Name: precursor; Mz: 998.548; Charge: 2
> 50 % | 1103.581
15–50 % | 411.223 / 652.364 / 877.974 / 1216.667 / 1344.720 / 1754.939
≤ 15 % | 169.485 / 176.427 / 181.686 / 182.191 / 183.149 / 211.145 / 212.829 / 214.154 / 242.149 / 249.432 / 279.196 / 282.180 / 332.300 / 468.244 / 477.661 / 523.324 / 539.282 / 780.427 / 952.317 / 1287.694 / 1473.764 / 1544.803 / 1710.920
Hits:
#1 [Carbamidomethyl]-IAPLAEGALPYNLAELQR 35%
#2 something unlisted 65%
Neutral mass: 1995.081 Da
Assigned peaks: 183.149: PL-CO internal, 211.145: PL internal, 214.154: a(2), 242.149: b(2), 282.180: APL internal, 411.223: PLAE internal, 468.244: PLAEG internal, 523.324: b(5), 539.282: PLAEGA internal, 652.364: b(6), 780.427: b(8), 877.974: y(16)^2, 1103.581: y(9), 1216.667: y(10), 1287.694: y(11), 1344.720: y(12), 1473.764: y(13), 1544.803: y(14), 1754.939: y(16)

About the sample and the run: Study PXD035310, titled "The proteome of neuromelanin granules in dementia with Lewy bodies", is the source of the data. The biological material was derived from Homo sapiens. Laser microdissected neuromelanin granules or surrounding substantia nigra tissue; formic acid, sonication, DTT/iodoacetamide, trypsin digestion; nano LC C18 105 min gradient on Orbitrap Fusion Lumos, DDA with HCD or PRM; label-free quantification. Enzyme used for proteolysis: trypsin. Instrument: Orbitrap Fusion Lumos, HCD.